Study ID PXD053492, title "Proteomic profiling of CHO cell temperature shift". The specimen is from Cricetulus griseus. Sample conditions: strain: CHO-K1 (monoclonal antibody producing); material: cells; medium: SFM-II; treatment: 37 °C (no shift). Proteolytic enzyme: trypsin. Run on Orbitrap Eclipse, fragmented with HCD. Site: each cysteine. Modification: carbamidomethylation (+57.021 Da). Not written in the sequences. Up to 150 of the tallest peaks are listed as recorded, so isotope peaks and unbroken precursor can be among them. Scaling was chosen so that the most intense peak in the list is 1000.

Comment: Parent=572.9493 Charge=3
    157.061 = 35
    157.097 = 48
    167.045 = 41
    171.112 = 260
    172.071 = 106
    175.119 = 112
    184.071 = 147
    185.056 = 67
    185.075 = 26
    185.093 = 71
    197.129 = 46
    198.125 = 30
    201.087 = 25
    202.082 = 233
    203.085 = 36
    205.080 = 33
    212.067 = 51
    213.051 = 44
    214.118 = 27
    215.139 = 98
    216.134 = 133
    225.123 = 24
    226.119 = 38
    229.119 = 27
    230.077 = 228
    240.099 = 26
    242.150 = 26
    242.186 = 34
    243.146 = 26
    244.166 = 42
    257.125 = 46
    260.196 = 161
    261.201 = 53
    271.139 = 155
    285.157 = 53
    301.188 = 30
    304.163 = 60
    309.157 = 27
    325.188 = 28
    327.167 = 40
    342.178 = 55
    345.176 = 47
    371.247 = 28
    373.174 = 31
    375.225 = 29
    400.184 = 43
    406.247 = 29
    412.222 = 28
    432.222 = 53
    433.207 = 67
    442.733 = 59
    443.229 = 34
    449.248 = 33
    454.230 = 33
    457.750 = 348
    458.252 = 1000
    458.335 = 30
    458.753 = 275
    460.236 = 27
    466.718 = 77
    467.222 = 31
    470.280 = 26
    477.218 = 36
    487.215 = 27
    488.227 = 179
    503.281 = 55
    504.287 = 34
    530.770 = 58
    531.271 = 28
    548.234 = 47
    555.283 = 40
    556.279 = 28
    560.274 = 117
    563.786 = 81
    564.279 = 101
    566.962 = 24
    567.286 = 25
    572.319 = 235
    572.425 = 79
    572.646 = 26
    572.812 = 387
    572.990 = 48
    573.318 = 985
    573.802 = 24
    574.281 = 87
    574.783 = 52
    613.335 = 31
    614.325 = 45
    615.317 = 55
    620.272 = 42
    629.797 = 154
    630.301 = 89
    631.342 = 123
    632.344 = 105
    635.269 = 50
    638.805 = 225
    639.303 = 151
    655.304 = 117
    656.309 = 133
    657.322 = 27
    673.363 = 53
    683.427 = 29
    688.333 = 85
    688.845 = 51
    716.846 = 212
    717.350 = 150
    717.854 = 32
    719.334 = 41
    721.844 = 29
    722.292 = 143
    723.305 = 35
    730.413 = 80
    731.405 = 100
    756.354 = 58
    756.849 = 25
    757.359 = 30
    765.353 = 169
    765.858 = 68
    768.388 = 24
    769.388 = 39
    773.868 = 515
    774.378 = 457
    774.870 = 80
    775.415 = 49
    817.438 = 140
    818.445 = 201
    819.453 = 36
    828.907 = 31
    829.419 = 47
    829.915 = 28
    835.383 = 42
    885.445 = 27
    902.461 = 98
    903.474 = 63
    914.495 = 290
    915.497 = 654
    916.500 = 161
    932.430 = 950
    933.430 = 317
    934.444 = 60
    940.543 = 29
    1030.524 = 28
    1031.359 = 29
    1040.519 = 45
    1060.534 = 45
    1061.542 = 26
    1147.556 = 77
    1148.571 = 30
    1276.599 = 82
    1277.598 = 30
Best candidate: AVNGVESKPLSSDEER 99%
Chemical formula: C70H117N21O29
Explained intensity: 31%
Observed mass: 1715.826 Da
Peak identities: 171.112 (b2) | 175.119 (y1) | 271.139 (VNG internal) | 285.157 (b3) | 304.163 (y2) | 327.167 (ESK-H2O internal) | 342.178 (b4) | 345.176 (ESK internal) | 373.174 (GVES internal) | 400.184 (NGVE internal) | 433.207 (y3) | 466.718 (y8 2+) | 467.222 (y8 2+ isotope) | 530.770 (y9 2+) | 531.271 (y9 2+ isotope) | 548.234 (y4) | 567.286 (prec-NH3 3+) | 629.797 (y11-H2O 2+) | 630.301 (y11-H2O 2+ isotope) | 635.269 (y5) | 638.805 (y11 2+) | 639.303 (y11 2+ isotope) | 657.322 (b7) | 688.333 (y12 2+) | 716.846 (y13 2+) | 717.350 (y13 2+ isotope) | 717.854 (y13 2+ 2nd isotope) | 722.292 (y6) | 765.353 (y14-NH3 2+) | 765.858 (y14-NH3 2+ isotope) | 768.388 (b8-NH3) | 773.868 (y14 2+) | 835.383 (y7) | 932.430 (y8) | 933.430 (y8 isotope) | 1060.534 (y9) | 1061.542 (y9 isotope) | 1147.556 (y10) | 1276.599 (y11) | 1277.598 (y11 isotope)